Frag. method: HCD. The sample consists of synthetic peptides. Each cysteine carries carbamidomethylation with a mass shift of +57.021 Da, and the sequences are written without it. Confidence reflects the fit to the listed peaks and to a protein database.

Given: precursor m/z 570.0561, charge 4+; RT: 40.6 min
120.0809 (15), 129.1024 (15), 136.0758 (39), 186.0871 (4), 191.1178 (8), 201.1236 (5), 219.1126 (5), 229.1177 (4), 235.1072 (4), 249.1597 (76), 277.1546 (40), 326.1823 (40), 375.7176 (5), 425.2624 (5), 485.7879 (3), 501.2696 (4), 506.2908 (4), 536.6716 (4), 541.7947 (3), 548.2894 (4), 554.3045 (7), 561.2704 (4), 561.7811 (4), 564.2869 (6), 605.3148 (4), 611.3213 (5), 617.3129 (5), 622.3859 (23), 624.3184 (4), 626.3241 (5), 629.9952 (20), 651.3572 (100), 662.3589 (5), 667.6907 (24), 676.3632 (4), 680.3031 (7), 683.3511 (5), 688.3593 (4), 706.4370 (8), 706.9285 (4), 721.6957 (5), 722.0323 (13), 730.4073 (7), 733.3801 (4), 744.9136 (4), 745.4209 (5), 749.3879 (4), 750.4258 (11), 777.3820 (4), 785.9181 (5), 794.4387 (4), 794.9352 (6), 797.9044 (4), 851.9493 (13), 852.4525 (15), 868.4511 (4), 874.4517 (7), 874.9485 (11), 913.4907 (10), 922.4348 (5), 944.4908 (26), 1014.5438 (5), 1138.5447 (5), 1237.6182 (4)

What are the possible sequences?
1. LYIGQDQGFKLTYVPEHIR (prob. 99%)

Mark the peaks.
651.3572 = y5 | 249.1597 = a2 | 277.1546 = b2 | 326.1823 = y5^2 | 136.0758 = Imm-Y | 944.4908 = y16^2 | 667.6907 = y17^3 | 629.9952 = y16^3 | 852.4525 = y14^2+i | 120.0809 = Imm-F | 851.9493 = y14^2 | 750.4258 = y6 | 913.4907 = y7 | 554.3045 = y4 | 730.4073 = y12^2 | 794.9352 = y13^2+i | 1014.5438 = y8 | 785.9181 = y13-NH3^2 | 425.2624 = y3 | 375.7176 = y6^2 | 794.4387 = y13^2 | 186.0871 = internal GQ

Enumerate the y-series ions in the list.
y3, y4, y5, y6, y7, y8, y12, y13, y14, y16 and y17.